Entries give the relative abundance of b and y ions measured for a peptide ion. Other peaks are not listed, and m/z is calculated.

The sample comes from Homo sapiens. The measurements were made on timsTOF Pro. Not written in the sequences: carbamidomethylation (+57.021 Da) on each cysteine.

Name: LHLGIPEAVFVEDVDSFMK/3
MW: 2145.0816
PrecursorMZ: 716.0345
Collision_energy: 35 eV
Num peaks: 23
251.150 48 b2
278.153 50 y2
316.200 68 b6^2
364.234 55 b3
380.721 44 b7^2
416.240 58 b8^2
421.256 40 b4
425.222 54 y3
465.774 72 b9^2
512.254 27 y4
534.340 100 b5
588.842 76 b11^2
608.781 54 y10^2
627.281 5 y5
726.349 49 y6
760.411 28 b14^2
760.435 44 b7
831.472 40 b8
841.376 17 y7
930.541 63 b9
970.419 68 y8
1069.487 59 y9
1077.609 25 b10

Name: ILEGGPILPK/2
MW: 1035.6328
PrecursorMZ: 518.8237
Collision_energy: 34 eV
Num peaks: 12
227.175 45 b2
244.166 44 y2
357.250 62 y3
470.334 40 y4
567.314 48 b6
567.386 18 y5
624.408 27 y6
680.398 31 b7
681.429 61 y7
793.482 41 b8
810.472 100 y8
923.556 35 y9

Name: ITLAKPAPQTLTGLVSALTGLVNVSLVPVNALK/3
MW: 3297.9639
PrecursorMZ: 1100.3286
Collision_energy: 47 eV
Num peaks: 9
641.398 50 y6
646.882 83 b13^2
940.583 51 y9
967.570 89 b20^2
1024.112 61 b21^2
1153.694 57 y11
1254.244 8 y25^2
1329.794 100 b27^2
1365.846 39 y13

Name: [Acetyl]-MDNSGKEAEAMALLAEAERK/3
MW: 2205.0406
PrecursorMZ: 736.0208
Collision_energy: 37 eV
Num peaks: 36
289.085 37 b2
303.214 25 y2
403.128 23 b3
408.732 19 y7^2
432.257 27 y3
465.274 17 y8^2
490.160 29 b4
500.793 24 y9^2
502.703 40 b9^2
503.294 35 y4
538.222 34 b10^2
547.182 21 b5
566.313 17 y10^2
603.742 32 b11^2
632.336 24 y5
639.260 40 b12^2
703.373 100 y6
752.345 29 b14^2
766.393 44 y14^2
804.319 10 b7
816.457 70 y7
852.384 2 b16^2
858.951 12 y16^2
875.356 23 b8
902.467 22 y17^2
929.541 25 y8
959.489 14 y18^2
1000.579 18 y9
1004.399 20 b9
1017.002 24 y19^2
1075.436 9 b10
1131.619 10 y10
1206.477 12 b11
1277.514 15 b12
1331.699 5 y12
1390.598 6 b13

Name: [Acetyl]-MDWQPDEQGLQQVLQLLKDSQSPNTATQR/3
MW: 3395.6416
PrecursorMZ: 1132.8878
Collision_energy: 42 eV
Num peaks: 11
289.085 81 b2
475.165 100 b3
603.223 22 b4
666.829 71 y12^2
787.406 37 y7
874.438 94 y8
900.484 63 y16^2
1014.048 61 y18^2
1163.130 41 y21^2
1204.555 27 y11
1397.720 48 y25^2

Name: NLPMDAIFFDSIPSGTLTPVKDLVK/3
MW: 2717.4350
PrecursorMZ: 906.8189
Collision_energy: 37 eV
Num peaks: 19
399.758 32 y7^2
474.292 54 y4
506.824 32 y9^2
602.387 34 y5
642.292 57 b6
677.901 53 y13^2
734.443 52 y14^2
755.376 59 b7
798.508 39 y7
835.472 100 y16^2
982.541 59 y18^2
1039.083 54 y19^2
1049.512 24 b9
1074.601 6 y20^2
1113.688 17 y10
1246.161 51 y23^2
1286.672 18 b24^2
1354.794 29 y13
1669.937 6 y16

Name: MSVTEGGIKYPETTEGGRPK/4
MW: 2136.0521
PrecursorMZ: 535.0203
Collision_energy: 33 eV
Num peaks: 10
514.310 89 y5
536.275 9 y10^2
643.352 78 y6
744.400 50 y7
795.418 100 y15^2
845.448 81 y8
903.460 58 b9
974.490 89 y9
1071.543 57 y10
1234.606 57 y11

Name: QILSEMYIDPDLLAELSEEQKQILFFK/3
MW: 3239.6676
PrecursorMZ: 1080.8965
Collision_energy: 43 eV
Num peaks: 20
242.150 47 b2
355.234 30 b3
441.250 35 y3
554.334 55 y4
571.309 66 b5
590.840 71 y9^2
702.349 32 b6
795.476 42 y6
855.459 62 y14^2
865.412 100 b7
978.496 34 b8
1074.583 32 y18^2
1132.096 59 y19^2
1188.639 46 y20^2
1270.170 39 y21^2
1335.690 31 y22^2
1396.747 39 y11
1400.720 60 b24^2
1443.728 49 y24^2
1500.270 49 y25^2

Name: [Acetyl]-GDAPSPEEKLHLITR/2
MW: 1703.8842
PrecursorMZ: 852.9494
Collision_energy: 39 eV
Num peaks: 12
286.103 87 b3
470.188 62 b5
502.335 62 y4
639.394 58 y5
752.478 65 y6
880.573 74 y7
1009.615 100 y8
1066.505 38 b10
1203.564 22 b11
1235.711 42 y10
1322.743 44 y11
1419.795 65 y12

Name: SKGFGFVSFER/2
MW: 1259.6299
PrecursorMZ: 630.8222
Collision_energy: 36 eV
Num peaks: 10
273.156 100 b3
451.230 60 y3
477.246 88 b5
538.262 93 y4
637.330 59 y5
784.399 31 y6
841.420 82 y7
957.483 53 b9
988.489 82 y8
1045.510 84 y9

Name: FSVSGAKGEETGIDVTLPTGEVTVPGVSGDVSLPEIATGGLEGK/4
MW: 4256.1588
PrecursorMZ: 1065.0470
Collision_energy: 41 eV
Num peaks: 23
536.288 78 y11^2
560.304 53 y6
592.830 92 y12^2
632.314 88 b13^2
661.352 40 y7
685.880 51 y14^2
689.828 66 b14^2
732.389 38 y8
771.904 55 y16^2
789.886 51 b16^2
846.428 64 b17^2
863.426 35 b9
941.991 68 y20^2
945.478 41 b19^2
992.468 43 b10
1038.510 100 b21^2
1071.568 48 y11
1088.044 36 b22^2
1150.537 29 b12
1156.105 84 y24^2
1271.684 9 y13
1283.666 36 y27^2
1578.765 22 b16

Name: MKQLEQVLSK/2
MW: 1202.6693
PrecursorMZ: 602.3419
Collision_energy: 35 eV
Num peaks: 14
234.145 100 y2
260.143 42 b2
347.229 38 y3
388.201 63 b3
446.297 58 y4
501.285 62 b4
574.356 38 y5
703.398 56 y6
758.387 24 b6
816.483 58 y7
857.455 25 b7
944.541 64 y8
970.539 32 b8
1072.636 28 y9